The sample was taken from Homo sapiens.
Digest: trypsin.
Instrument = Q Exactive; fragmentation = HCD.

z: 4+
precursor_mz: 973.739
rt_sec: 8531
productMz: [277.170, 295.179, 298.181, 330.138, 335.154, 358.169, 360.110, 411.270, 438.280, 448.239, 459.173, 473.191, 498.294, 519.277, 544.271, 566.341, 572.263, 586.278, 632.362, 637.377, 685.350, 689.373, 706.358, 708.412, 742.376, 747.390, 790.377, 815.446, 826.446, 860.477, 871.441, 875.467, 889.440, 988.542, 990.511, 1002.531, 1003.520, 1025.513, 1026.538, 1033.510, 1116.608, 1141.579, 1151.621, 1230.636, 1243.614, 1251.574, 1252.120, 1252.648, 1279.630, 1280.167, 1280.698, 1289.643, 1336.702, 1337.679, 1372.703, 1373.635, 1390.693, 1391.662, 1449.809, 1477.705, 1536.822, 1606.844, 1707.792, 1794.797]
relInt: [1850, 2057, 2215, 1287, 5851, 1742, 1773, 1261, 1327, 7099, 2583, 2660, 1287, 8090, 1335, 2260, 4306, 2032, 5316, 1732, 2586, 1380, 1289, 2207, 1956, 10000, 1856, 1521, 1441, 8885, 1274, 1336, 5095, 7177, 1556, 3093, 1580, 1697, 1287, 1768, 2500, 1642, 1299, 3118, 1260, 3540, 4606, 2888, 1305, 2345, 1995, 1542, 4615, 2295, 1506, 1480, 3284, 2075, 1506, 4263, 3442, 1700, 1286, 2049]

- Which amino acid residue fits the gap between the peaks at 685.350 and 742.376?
  That is a gap of 57.026, so it matches glycine (G) (residue mass 57.021).

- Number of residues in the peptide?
  36 residues in total.

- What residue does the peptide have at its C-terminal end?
  Arginine, written R.

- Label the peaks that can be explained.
  747.39 y6; 860.48 y7; 519.28 y4; 988.54 y8; 448.24 y3; 335.15 y2; 632.36 y5; 889.44 b8; 572.26 b5; 1477.71 y12; 1390.69 b13; 1230.64 y10; 1002.53 b9; 473.19 int(DDEI); 685.35 b6; 459.17 b4; 1116.61 y9; 1337.68 y25^2; 742.38 b7; 360.11 int(DDE); 1289.64 b12; 1373.64 y11-NH3; 544.27 a5; 330.14 b3; 1707.79 y14

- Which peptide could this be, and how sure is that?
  {"VDDEILGFISEATPLGGIQAASTESC(cam)NQQLDLALC(cam)R": 0.99}

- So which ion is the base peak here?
  m/z 747.390 is y6: the last 6 residues (DLALCR), charge 1+.